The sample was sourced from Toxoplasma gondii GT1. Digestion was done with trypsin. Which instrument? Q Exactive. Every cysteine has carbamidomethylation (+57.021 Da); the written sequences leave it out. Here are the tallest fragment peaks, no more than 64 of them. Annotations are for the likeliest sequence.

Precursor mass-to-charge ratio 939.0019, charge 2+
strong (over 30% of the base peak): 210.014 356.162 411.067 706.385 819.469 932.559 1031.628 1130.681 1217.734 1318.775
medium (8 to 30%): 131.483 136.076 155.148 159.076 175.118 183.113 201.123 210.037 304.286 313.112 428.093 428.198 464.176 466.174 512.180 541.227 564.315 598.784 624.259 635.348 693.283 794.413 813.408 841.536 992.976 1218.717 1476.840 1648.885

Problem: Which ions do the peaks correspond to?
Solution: 175.118 = y1; 564.315 = y4; 635.348 = y5; 706.385 = y6; 819.469 = y7; 932.559 = y8; 1031.628 = y9; 1130.681 = y10; 1217.734 = y11; 1318.775 = y12; 1476.840 = y14; 1648.885 = y16; 541.227 = b6-18; 201.123 = a2; 159.076 = internal-GT

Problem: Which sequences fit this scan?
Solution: EVGDGTTSVVLLAAEFLR, secure, 99%

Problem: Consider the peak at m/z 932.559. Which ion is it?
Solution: The ion observed at m/z 932.559 is y8. It represents the last 8 residues (LLAAEFLR), charge 1+.

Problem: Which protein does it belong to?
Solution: T-complex protein 1 subunit alpha (TGGT1_229990, A0A125YJ01), residues 83 to 100.

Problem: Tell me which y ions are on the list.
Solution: y1, y4, y5, y6, y7, y8, y9, y10, y11, y12, y14 and y16.

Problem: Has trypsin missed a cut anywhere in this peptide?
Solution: Zero missed sites.